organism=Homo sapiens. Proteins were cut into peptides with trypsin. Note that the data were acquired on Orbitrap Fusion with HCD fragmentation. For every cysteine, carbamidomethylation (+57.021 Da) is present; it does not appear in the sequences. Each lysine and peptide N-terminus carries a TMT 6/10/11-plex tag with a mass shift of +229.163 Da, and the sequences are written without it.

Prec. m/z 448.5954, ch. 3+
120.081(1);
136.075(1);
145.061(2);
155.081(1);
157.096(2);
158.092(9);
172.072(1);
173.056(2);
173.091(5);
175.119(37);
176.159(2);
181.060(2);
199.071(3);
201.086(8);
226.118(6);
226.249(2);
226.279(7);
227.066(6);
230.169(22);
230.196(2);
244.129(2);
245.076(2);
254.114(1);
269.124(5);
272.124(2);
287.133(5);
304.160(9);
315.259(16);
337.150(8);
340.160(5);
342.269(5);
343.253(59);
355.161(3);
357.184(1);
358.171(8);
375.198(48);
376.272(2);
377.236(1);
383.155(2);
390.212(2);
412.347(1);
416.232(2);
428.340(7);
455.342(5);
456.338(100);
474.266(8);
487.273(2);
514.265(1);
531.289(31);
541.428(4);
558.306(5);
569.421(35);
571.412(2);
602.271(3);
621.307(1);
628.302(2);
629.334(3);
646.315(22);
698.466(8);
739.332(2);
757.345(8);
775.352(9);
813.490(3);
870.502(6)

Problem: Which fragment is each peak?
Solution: y1 +R = 175.119 | y2 +E = 304.160 | y3 +A = 375.198 | y4 +V = 474.266 | y5 +G = 531.289 | y6 +N[Deamidated] = 646.315 | y7 +E = 775.352 | b1 +I = 343.253 | b2 +L = 456.338 | b3 +I = 569.421 | b4 +E = 698.466 | b5 +N[Deamidated] = 813.490 | y1-NH3 = 158.092 | y2-NH3 = 287.133 | y3-H2O = 357.184 | y3-NH3 = 358.171 | y5-NH3 = 514.265 | y6-H2O = 628.302 | y7-H2O = 757.345 | a1 = 315.259 | a2 = 428.340 | a3 = 541.428 | int. N[Deamidated]G-CO = 145.061 | int. GV = 157.096 | int. N[Deamidated]G = 173.056 | int. AE-CO = 173.091 | int. AE = 201.086 | int. EN[Deamidated]-H2O = 227.066 | int. EN[Deamidated] = 245.076 | int. N[Deamidated]GV = 272.124 | whole tag = 230.169

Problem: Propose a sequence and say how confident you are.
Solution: ILIEN[Deamidated]GVAER
Assignment confidence: 99%
Could also be: none close